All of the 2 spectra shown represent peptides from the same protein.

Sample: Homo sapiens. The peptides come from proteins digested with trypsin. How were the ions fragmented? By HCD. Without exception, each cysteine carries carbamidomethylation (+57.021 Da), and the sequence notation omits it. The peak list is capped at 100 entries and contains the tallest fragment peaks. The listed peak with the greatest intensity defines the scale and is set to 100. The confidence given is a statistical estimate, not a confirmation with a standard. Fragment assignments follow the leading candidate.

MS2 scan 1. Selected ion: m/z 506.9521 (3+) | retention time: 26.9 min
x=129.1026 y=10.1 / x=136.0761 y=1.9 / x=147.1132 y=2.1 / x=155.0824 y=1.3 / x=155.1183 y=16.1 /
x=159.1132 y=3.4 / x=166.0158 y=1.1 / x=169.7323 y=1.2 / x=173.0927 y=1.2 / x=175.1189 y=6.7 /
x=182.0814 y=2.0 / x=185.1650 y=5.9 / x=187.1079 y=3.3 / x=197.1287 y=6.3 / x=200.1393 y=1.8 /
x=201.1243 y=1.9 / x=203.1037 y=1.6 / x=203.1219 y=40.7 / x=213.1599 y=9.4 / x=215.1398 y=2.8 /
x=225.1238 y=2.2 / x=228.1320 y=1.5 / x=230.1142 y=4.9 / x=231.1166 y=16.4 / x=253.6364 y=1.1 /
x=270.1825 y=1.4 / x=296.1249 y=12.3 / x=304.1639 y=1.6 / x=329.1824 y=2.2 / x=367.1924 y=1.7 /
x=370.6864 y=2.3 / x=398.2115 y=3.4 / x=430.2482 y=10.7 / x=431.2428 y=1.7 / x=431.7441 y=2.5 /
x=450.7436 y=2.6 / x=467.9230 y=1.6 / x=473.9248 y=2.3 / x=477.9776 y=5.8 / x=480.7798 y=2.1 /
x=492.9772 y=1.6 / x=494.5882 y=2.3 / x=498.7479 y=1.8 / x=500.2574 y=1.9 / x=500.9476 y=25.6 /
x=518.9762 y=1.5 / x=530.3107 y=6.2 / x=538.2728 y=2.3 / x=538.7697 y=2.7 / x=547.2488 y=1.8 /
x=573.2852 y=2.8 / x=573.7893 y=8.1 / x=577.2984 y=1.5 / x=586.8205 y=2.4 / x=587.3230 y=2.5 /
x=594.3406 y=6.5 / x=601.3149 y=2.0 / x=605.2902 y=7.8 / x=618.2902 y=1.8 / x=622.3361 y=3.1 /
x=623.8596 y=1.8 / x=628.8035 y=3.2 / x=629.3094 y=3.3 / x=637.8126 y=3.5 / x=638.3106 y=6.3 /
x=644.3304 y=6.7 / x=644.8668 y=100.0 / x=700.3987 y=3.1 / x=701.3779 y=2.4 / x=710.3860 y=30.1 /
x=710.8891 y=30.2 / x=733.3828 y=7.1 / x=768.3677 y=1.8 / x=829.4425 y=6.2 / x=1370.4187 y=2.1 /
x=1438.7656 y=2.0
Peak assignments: 175.1189 y1 +R, 304.1639 y2 +E, 605.2902 y5 +AET, 733.3828 y6 +K, 367.1924 y6^2, 431.2428 y7^2 +K, 480.7798 y8^2 +V, 530.3107 y9^2 +V, 594.3406 y10^2 +Q, 644.8668 y11^2 +T, 430.2482 y11^3, 710.3860 y12^2 +M, 473.9248 y12^3, 231.1166 b2 +VM, 701.3779 y12-H2O^2, 203.1219 a2, 500.9476 prec-H2O^3, 200.1393 internal-KA, 230.1142 internal-TQ, 329.1824 internal-TQV, 710.8891 y12^2 M+1
Rank 1: VMTQVVKKAETER
Estimated confidence: 0.99
Alternatives: none in contention

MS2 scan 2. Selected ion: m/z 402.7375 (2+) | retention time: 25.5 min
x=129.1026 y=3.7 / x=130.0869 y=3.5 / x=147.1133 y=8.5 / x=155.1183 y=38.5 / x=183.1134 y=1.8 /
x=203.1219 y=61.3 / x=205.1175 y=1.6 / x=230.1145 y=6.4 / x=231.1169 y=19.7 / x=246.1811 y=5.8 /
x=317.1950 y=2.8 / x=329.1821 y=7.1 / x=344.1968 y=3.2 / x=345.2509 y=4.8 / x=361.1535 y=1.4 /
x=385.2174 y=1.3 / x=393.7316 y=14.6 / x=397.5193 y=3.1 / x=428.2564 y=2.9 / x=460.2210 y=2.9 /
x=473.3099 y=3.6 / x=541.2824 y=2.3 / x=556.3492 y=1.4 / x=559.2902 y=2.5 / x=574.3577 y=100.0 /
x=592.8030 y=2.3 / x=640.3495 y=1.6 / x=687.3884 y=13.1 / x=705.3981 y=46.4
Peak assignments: 147.1133 y1 +K, 246.1811 y2 +V, 345.2509 y3 +V, 473.3099 y4 +Q, 574.3577 y5 +T, 705.3981 y6 +M, 231.1169 b2 +VM, 460.2210 b4 +TQ, 559.2902 b5 +V, 129.1026 y1-H2O, 130.0869 y1-NH3, 556.3492 y5-H2O, 687.3884 y6-H2O, 344.1968 y6-H2O^2, 541.2824 b5-H2O, 640.3495 b6-H2O, 203.1219 a2, 393.7316 prec-H2O^2, 230.1145 internal-TQ, 329.1821 internal-TQV, 361.1535 internal-MTQ
Rank 1: VMTQVVK
Estimated confidence: 0.99
Alternatives: none in contention

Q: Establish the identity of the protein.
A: Coiled-coil domain-containing protein 40 (CCDC40, Q4G0X9).

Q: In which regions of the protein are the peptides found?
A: VMTQVVK (417-423), VMTQVVKKAETER (417-429).

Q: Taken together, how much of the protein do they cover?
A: 1%, that is 13 of 1142 residues.